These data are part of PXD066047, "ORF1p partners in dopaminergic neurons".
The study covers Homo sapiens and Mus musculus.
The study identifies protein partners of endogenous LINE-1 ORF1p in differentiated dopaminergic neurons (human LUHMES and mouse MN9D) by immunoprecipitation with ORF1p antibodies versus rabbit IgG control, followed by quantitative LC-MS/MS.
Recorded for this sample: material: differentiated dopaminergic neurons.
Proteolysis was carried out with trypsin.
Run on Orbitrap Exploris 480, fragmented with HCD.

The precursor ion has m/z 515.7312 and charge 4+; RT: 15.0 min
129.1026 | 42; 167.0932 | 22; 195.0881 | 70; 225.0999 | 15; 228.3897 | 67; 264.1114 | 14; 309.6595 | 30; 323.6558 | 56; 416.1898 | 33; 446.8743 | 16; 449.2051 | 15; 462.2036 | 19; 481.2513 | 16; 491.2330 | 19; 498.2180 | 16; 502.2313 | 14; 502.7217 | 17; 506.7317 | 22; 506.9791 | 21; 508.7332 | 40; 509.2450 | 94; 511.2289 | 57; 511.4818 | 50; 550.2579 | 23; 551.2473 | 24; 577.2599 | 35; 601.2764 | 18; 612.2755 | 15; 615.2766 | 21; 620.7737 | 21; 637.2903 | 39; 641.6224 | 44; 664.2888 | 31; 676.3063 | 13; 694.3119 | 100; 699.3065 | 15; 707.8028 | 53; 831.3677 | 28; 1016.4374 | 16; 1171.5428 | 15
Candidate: HGSGLGHSSSHGQHGSGSGRSS, 0.99
Formula: C79H122N34O32
Calculated monoisotopic mass: 2058.8964 Da
Error: -0.4 ppm
Explained intensity: 73%
Cleavages seen: 13 of 21
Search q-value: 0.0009
From protein: Hornerin (HRNR, Q86YZ3)
Organism: Homo sapiens
Precursor neutral mass: 2058.896 Da
Marked peaks:
- y8, 694.31
- b6, 509.25
- b2, 195.09
- parent-H2O⁴⁺, 511.23
- b7²⁺, 323.66
- y15²⁺, 707.80
- parent-NH3⁴⁺, 511.48
- y21³⁺, 641.62
- y11²⁺, 508.73
- y7, 637.29
- y12²⁺, 577.26
- y9²⁺, 416.19
- y14²⁺, 664.29
- y9, 831.37
- b12²⁺, 551.25
- y6, 550.26
- a2, 167.09
- b13²⁺, 615.28
- y13²⁺, 620.77
- b6-H2O, 491.23
- a6, 481.25
- y11, 1016.44
- int(HS), 225.10
- b3-H2O, 264.11
- y8-H2O, 676.31